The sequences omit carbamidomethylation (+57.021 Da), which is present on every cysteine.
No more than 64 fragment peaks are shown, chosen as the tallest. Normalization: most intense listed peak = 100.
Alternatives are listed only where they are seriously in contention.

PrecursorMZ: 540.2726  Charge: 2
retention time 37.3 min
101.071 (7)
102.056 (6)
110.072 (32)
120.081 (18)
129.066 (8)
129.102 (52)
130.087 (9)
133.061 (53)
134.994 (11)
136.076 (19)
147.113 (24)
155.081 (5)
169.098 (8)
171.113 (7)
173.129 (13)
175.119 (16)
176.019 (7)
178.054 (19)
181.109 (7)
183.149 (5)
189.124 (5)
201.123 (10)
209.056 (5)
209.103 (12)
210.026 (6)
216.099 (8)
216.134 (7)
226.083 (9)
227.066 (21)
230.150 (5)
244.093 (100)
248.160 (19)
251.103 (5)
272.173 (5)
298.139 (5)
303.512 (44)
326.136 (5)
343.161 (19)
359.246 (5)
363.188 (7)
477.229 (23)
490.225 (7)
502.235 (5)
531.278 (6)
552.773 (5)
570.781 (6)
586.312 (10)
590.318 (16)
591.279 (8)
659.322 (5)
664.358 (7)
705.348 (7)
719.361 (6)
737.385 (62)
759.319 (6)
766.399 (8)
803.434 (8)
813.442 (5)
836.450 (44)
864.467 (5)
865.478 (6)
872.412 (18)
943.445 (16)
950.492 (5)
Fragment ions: 101.071 -> Q immonium; 120.081 -> F immonium; 129.102 -> y1-H2O; 130.087 -> y1-NH3; 147.113 -> y1; 216.099 -> a2; 226.083 -> b2-H2O; 227.066 -> b2-NH3; 230.150 -> y2-H2O; 244.093 -> b2; 248.160 -> y2; 326.136 -> b3-NH3; 343.161 -> b3; 363.188 -> y3; 477.229 -> y4; 490.225 -> b4; 590.318 -> y5; 737.385 -> y6; 836.450 -> y7
What it could be:
- DQVFINDTK	confident
Mods: none
Elemental formula: C47H74N12O17
Calculated monoisotopic mass: 1078.5295 Da
Cleavages seen: 7 of 8
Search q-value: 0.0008
From protein: DUF1641 domain-containing protein (KB449_34310, A0ABT6TTK9)
Neutral mass: 1078.531 Da

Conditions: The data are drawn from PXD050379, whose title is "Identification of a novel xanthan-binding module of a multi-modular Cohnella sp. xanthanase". Origin (species): Cohnella sp. Sample conditions: strain: 56 VKM B-36720; genome: JAZDQE000000000; material: culture supernatant (secretome); extract: in-gel tryptic digest. The sample was digested using trypsin. Recorded with HCD fragmentation (instrument: Q Exactive HF).